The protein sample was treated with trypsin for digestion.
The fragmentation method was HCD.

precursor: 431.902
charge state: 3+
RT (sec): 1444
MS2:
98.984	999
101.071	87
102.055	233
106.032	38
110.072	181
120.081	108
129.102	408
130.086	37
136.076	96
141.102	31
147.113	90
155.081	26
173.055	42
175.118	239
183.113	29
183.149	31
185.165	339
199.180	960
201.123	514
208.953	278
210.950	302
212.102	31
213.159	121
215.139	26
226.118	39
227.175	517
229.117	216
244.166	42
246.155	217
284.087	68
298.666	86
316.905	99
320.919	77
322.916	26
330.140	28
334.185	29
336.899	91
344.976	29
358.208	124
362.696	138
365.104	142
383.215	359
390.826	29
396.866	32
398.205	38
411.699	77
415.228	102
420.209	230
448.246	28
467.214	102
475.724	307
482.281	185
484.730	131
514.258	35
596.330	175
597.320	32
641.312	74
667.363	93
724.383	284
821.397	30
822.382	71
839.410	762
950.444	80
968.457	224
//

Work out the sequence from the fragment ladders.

The precursor ion at m/z 431.902 carries charge 3+, so its neutral mass is 1292.684 Da.

From the C-terminus, the y series, with water plus one proton (19.018) as its origin:
y1 175.118: +156.100 = R
y2 246.155: +71.037 = A
y3 383.215: +137.060 = H
y4 482.281: +99.066 = V
y5 596.330: +114.049 = N
y6 667.363: +71.033 = A
y7 724.383: +57.020 = G
y8 839.410: +115.027 = possibly D
y9 968.457: +129.047 = E
Between the last y ion and the whole peptide (MH+): 325.23 = an unresolved gap

Reading, N- to C-terminus: [gap 325.23]E[gap 115.027]GANVHAR (unresolved stretches are given as masses).

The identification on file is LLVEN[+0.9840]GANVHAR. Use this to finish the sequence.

325.23 = LLV (calculated 325.237)
115.027 = N[+0.9840] (calculated 115.027)
Total: 1292.684 Da calculated, 1292.684 Da from the precursor.

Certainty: very strong, 99%
Peak identities:
- 175.12: y1 +R
- 246.16: y2 +A
- 383.22: y3 +H
- 482.28: y4 +V
- 596.33: y5 +N
- 298.67: y5++
- 667.36: y6 +A
- 334.19: y6++
- 724.38: y7 +G
- 362.70: y7++
- 839.41: y8 +N[+0.9840]
- 420.21: y8++
- 968.46: y9 +E
- 484.73: y9++
- 227.18: b2 +LL
- 822.38: y8-NH3
- 411.70: y8-NH3++
- 950.44: y9-H2O
- 475.72: y9-H2O++
- 199.18: a2
- 173.06: internal-N[+0.9840]G
- 185.17: internal-LV-CO
- 201.12: internal-VE-CO
- 213.16: internal-LV
- 229.12: internal-VE
- 102.06: immonium E
- 110.07: immonium H